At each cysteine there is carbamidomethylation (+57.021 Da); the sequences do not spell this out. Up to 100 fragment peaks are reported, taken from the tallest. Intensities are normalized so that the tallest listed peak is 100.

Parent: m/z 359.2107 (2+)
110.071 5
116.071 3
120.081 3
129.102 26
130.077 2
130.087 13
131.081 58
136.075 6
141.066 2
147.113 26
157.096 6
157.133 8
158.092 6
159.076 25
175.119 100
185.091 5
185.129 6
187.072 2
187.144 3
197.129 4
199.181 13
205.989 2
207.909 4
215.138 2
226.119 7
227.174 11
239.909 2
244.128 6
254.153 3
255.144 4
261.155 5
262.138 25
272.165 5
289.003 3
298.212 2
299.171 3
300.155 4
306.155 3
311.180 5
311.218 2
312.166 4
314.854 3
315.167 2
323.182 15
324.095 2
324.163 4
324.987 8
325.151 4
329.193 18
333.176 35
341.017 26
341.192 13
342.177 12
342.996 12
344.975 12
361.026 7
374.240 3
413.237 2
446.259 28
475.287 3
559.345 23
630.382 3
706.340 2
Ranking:
1) SALLADK - possible, 50%
2) SAIIADK - possible, 50%
Precursor neutral mass: 716.407 Da
Fragment matches, assuming the first: 129.102 is y1-H2O; 130.087 is y1-NH3; 131.081 is a2; 141.066 is b2-H2O; 147.113 is y1; 159.076 is b2; 244.128 is y2-H2O; 254.153 is b3-H2O; 262.138 is y2; 298.212 is internal ALL; 300.155 is internal LAD; 315.167 is y3-H2O; 333.176 is y3; 413.237 is internal LLAD; 446.259 is y4; 559.345 is y5; 630.382 is y6

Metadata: Proteins were cut into peptides with trypsin. Recorded with HCD fragmentation (instrument: Q Exactive).